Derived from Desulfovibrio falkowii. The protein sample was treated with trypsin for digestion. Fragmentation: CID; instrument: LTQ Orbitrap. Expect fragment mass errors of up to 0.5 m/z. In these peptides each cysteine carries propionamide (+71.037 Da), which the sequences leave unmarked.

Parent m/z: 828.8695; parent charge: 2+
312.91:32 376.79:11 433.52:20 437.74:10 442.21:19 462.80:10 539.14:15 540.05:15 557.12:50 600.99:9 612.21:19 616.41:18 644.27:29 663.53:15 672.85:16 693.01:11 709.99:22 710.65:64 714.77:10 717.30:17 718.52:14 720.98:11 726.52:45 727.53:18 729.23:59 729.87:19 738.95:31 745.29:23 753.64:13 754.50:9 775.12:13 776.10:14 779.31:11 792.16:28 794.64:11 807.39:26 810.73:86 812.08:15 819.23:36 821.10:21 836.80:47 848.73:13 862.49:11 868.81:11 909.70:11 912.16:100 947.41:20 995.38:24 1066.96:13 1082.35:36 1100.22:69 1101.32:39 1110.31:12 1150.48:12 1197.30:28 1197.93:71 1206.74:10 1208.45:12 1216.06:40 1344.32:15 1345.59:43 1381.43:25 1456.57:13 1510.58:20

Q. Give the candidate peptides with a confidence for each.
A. AQIEDSTSDYDREK
Confidence: 99%
Other contenders: n/a

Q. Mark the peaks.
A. {"y7": 912.16, "y9": 1100.22, "y12++": 729.23, "b5": 557.12, "y9 M+1": 1101.32, "b3": 312.91, "b6": 644.27, "y10-H2O or a11": 1197.30, "b12": 1381.43, "y8-H2O": 995.38, "b7": 745.29, "y5": 709.99, "b13": 1510.58, "b9": 947.41, "b4": 442.21, "y11++": 672.85, "y11": 1344.32, "b5-NH3": 540.05, "b5-H2O": 539.14, "b10": 1110.31, "b11-NH3": 1208.45}

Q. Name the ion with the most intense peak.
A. mz=912.16; ion=y7; description=the last 7 residues (SDYDREK), charge 1+